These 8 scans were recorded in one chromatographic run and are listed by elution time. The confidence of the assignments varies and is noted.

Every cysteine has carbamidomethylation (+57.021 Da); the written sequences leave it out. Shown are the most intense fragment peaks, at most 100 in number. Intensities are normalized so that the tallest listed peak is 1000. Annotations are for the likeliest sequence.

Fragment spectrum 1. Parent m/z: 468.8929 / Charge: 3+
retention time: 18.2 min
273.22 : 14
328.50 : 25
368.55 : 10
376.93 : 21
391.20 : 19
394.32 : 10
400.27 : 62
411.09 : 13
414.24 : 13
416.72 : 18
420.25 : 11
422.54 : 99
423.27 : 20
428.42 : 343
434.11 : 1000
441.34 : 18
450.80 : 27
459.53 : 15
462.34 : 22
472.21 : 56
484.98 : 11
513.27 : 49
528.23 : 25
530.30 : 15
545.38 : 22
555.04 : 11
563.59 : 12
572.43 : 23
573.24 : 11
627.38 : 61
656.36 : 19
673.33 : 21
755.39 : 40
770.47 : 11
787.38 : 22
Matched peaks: -
Peptide candidates: unidentified

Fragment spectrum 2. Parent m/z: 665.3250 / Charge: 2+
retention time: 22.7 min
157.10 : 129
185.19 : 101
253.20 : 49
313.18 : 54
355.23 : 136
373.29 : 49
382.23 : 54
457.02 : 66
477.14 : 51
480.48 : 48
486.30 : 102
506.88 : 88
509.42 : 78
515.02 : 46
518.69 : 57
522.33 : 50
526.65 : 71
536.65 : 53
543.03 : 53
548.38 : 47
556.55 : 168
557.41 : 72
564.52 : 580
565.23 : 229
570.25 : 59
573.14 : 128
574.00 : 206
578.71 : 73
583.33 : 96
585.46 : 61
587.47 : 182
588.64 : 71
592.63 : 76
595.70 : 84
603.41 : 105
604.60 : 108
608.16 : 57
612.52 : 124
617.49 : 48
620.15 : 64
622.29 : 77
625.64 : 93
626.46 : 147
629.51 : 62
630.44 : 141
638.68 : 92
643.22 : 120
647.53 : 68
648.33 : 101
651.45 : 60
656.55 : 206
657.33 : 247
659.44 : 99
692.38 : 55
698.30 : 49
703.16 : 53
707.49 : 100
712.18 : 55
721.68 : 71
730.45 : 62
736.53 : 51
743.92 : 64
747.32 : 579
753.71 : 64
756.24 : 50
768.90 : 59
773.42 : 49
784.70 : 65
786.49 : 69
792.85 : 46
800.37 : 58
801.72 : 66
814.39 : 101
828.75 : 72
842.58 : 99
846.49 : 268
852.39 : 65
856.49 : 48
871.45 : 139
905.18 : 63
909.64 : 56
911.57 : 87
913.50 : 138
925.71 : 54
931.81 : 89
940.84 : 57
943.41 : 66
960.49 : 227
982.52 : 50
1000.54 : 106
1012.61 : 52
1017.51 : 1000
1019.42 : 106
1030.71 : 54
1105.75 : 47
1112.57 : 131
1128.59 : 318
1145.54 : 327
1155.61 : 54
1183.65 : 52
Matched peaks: 1017.51 [y9]; 564.52 [y10-H2O(2+)]; 747.32 [y6]; 1145.54 [y10]; 1128.59 [y10-NH3]; 846.49 [y7]; 960.49 [y8]; 656.55 [parent-H2O(2+)]; 587.47 [y5]; 355.23 [y3]; 1112.57 [b10]; 157.10 [a2]; 486.30 [y4]; 185.19 [b2]; 583.33 [b6]; 588.64 [y5 M+1]; 943.41 [y8-NH3]; 1155.61 [a11]; 313.18 [b3]; 1183.65 [b11]
Peptide candidates:
- ALQGNVCTMHAK [confident]
Cleavages seen: 10 of 11
Stretches of unproven order: A1-L2

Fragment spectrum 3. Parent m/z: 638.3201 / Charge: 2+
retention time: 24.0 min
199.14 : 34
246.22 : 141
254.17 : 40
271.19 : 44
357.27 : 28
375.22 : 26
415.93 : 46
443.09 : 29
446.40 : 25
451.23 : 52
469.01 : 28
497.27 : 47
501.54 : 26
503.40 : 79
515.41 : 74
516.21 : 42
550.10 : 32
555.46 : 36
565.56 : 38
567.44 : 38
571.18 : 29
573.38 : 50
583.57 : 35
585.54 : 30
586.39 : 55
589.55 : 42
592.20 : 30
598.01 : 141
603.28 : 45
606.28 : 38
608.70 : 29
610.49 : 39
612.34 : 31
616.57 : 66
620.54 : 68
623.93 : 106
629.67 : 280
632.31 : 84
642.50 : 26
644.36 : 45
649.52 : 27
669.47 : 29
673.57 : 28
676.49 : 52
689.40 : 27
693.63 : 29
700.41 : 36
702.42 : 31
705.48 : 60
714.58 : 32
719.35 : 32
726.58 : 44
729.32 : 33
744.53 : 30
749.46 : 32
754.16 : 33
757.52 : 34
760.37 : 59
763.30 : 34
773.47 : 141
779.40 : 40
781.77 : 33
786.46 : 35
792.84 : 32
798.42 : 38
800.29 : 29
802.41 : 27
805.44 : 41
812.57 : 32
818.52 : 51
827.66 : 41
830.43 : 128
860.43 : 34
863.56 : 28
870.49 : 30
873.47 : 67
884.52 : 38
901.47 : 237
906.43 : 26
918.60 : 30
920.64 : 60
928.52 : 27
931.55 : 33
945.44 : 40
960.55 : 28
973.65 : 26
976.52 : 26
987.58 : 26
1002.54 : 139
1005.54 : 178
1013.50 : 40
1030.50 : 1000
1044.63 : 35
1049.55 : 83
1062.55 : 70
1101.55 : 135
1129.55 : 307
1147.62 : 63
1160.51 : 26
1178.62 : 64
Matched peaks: 1030.50 [b9]; 1129.55 [b10]; 629.67 [parent-H2O(2+)]; 901.47 [b8]; 1005.54 [y9]; 246.22 [y2]; 773.47 [b6]; 1002.54 [a9]; 1101.55 [a10]; 830.43 [b7]; 632.31 [y6]; 497.27 [b4]; 644.36 [b5]; 271.19 [b2]; 254.17 [b2-NH3]; 779.40 [y7]; 1013.50 [b9-NH3]; 884.52 [b8-NH3]; 357.27 [y3-H2O]; 987.58 [y9-H2O]; 375.22 [y3]; 446.40 [y4]
Peptide candidates:
- NRPEFEGAEVK [confident]
Cleavages seen: 8 of 10
Stretches of unproven order: N1-R2, P3-E4

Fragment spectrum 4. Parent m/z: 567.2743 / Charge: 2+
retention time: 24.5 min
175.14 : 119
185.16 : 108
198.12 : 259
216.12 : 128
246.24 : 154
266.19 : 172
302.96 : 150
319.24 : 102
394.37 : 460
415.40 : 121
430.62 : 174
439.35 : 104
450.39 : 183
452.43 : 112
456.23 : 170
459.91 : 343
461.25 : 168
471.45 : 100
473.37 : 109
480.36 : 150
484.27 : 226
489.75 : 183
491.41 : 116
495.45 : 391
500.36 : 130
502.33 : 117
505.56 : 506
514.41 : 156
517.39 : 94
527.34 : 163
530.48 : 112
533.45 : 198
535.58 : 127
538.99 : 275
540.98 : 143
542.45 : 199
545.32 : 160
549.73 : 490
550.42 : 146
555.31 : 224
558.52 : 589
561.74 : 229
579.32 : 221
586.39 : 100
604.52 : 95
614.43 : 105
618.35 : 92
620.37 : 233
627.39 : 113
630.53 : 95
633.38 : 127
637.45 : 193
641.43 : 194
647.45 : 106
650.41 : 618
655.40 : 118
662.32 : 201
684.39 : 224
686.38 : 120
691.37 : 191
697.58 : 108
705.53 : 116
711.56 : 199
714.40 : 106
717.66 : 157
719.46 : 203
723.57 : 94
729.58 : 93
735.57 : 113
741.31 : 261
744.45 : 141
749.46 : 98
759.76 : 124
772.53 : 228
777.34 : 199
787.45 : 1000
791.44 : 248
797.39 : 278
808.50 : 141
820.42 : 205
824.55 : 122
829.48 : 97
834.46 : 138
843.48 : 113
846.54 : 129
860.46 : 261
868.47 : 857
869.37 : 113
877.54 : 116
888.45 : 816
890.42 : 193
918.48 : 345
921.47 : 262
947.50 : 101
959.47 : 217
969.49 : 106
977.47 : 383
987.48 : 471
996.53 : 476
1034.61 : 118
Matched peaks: 787.45 [y7]; 888.45 [b9]; 650.41 [y6]; 558.52 [parent-H2O(2+)]; 987.48 [b10]; 394.37 [y7(2+)]; 495.45 [y9(2+)]; 918.48 [y8]; 459.91 [y8(2+)]; 538.99 [y10(2+)]; 741.31 [b8]; 198.12 [b3-H2O]; 484.27 [b5]; 555.31 [b6]; 684.39 [b7]; 579.32 [y5]; 450.39 [y4]; 246.24 [y2]; 216.12 [b3]; 633.38 [y6-NH3]; 969.49 [b10-H2O]
Peptide candidates:
- GSAMHAEGFVK [confident]
Cleavages seen: 10 of 10
Stretches of unproven order: none

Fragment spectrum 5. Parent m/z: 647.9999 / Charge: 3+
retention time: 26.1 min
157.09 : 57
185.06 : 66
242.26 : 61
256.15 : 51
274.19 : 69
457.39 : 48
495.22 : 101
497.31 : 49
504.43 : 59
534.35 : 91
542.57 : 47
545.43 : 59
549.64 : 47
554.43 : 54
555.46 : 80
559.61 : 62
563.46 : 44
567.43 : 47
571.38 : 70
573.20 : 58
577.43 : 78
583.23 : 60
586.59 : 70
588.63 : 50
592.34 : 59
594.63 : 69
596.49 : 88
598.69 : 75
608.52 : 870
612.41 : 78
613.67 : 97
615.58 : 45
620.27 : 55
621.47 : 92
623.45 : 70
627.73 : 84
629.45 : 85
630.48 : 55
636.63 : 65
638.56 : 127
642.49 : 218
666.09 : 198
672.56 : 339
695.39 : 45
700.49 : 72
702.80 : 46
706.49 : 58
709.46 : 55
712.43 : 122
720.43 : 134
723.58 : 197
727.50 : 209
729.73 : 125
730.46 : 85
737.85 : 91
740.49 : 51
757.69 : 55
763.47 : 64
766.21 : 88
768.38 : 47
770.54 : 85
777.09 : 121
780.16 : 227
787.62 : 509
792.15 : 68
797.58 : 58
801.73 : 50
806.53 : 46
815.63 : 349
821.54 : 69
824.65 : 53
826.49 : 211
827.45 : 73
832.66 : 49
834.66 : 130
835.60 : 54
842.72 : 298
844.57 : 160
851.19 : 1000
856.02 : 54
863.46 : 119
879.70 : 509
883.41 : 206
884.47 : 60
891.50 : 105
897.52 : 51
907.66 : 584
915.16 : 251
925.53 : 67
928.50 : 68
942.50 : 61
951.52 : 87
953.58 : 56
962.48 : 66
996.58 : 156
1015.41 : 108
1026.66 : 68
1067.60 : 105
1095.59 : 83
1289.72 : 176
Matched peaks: 851.19 [y15(2+)]; 608.52 [y10(2+)]; 907.66 [y16(2+)]; 815.63 [y14(2+)]; 780.16 [y13(2+)]; 727.50 [b7]; 666.09 [y11(2+)]; 723.58 [y12(2+)]; 495.22 [y8(2+)]; 770.54 [b14(2+)]; 612.41 [b6]; 274.19 [y2]; 242.26 [b2]; 504.43 [y4]; 953.58 [b9]; 709.46 [b7-H2O]; 256.15 [y2-H2O]; 497.31 [b5]
Peptide candidates:
- KLAAIDDPEERAETEVR [confident]
Cleavages seen: 11 of 16
Stretches of unproven order: P8-E9, E10-E13, V16-R17

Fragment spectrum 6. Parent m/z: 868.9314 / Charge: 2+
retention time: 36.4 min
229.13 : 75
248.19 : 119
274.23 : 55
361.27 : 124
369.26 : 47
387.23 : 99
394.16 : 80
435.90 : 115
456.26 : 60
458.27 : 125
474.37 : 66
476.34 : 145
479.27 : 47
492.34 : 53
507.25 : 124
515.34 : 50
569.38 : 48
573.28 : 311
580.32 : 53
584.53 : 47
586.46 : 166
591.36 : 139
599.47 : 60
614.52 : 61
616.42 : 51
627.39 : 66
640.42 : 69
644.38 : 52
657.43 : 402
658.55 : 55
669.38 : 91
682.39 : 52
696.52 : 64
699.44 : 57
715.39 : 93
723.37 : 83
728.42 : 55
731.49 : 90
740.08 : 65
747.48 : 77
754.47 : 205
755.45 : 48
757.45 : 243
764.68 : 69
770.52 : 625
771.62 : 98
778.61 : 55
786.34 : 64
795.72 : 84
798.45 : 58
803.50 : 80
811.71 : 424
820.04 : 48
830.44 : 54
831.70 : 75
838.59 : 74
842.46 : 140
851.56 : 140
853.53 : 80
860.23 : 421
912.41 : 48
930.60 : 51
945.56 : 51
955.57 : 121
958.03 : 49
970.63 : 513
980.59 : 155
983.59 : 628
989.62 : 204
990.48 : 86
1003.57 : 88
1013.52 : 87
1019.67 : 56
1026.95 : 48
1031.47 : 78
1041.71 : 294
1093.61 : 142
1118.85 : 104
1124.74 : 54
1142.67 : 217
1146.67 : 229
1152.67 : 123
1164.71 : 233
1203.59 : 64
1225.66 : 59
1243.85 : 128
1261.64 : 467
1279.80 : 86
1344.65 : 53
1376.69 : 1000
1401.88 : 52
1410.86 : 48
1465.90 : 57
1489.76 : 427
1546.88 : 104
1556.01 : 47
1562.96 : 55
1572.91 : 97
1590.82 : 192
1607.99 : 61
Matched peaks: -
Peptide candidates: no peptide assigned

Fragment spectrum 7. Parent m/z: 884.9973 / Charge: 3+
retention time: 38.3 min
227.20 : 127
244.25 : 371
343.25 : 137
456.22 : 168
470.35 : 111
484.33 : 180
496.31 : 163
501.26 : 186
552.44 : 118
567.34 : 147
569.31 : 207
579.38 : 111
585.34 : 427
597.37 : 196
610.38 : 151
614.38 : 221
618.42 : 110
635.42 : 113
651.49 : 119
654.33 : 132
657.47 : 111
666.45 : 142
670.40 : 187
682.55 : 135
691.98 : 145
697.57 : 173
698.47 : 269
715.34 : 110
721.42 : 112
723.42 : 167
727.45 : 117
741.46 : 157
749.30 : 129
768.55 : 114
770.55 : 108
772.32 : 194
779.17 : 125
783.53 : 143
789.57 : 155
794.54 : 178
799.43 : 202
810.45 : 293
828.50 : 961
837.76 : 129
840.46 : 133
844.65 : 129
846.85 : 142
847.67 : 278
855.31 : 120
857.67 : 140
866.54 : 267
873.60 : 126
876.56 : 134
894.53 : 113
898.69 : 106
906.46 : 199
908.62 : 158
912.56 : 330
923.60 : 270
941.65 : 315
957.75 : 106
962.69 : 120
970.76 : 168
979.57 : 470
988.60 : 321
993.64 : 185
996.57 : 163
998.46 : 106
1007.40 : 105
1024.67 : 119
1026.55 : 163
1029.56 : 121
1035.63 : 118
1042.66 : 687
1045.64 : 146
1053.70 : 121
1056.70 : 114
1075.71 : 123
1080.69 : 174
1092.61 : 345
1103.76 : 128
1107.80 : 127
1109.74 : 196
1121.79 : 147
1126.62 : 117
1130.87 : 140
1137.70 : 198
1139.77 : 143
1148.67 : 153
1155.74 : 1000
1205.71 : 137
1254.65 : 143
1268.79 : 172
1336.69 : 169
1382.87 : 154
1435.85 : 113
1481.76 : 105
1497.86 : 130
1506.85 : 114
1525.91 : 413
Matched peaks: -
Peptide candidates: unknown

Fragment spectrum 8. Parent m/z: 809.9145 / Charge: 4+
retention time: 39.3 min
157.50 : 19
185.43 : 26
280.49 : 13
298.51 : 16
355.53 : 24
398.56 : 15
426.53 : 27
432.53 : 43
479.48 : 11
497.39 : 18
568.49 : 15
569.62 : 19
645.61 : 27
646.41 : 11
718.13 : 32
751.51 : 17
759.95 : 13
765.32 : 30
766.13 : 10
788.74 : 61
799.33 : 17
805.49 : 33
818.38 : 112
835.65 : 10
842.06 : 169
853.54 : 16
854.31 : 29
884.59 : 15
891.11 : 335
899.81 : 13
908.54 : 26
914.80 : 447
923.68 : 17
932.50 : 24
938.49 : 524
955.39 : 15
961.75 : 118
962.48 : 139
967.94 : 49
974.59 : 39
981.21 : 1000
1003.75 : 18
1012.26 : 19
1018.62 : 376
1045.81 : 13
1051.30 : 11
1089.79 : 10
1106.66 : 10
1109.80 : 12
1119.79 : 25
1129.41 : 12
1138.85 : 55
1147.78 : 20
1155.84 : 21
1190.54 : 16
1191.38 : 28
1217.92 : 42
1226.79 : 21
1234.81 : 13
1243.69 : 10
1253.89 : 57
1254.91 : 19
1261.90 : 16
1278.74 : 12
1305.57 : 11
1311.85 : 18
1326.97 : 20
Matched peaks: 1018.62 [y29(3+)]; 961.75 [y27(3+)]; 967.94 [y17(2+)]; 432.53 [y4]; 718.13 [y13(2+)]; 765.32 [y20(3+)]; 645.61 [y17(3+)]; 426.53 [b5]; 185.43 [b2]; 355.53 [b4]
Peptide candidates:
- SPLGAAAFAGTPFDIDRDRTAELLGFDGTVR [probable]
Cleavages seen: 7 of 30
Stretches of unproven order: S1-P2, L3-G4, A6-T11, P12-D14, I15-D18, R19-D27, G28-R31

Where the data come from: The study cultivates the Antarctic nanohaloarchaeon Candidatus Nanohaloarchaeum antarcticus and shows it depends on the haloarchaeal host Halorubrum lacusprofundi. Proteomics of an enrichment co-culture rich in the nanohaloarchaeon assessed its metabolic pathways and the very large SPEARE protein. Protein from one culture was separated by gel electrophoresis into molecular-weight slices, and each slice was analysed. The sample: run type: fraction series; organism: Candidatus Nanohaloarchaeum antarcticus with Halorubrum lacusprofundi (enrichment co-culture); material: cells (whole cell protein extract); extract: SDS-PAGE gel slice, in-gel trypsin digest; fraction: gel slice 52-95 kDa. Digested with trypsin. The instrument used was Orbitrap Fusion Lumos. Low-resolution MS/MS; allow 0.5 m/z on fragment masses.